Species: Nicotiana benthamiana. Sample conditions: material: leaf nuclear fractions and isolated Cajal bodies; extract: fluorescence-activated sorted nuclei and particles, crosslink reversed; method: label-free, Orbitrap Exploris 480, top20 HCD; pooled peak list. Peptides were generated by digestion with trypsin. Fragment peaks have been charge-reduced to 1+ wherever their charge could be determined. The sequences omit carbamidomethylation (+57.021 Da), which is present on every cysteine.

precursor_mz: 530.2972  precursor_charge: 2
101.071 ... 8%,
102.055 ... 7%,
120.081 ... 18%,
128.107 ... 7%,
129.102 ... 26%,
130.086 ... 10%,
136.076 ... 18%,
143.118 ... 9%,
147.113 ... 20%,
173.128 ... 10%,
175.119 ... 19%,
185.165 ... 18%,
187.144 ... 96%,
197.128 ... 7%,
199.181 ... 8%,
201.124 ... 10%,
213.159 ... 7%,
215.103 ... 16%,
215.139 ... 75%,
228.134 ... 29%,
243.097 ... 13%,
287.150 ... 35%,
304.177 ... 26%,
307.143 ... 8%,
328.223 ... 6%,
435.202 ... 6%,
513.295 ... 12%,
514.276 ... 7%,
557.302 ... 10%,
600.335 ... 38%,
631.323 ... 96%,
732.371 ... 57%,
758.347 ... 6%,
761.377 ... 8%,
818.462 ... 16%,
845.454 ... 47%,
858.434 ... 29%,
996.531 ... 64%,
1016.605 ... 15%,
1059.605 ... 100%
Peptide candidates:
1) TLITPVQCK [60%]
2) TLLTPVQCK [35%]
I/L variants: identical fragment masses.
Annotated peaks, taking the likeliest candidate:
a2+: 187.144
y5+: 631.323
b2+: 215.139
y6+: 732.371
y7+: 845.454
VQ internal: 228.134
y1-H2O+: 129.102
y1+: 147.113
y1-NH3+: 130.086
y2+: 307.143
immonium Q: 101.071
b2-H2O+: 197.128
y3+: 435.202
b3+: 328.223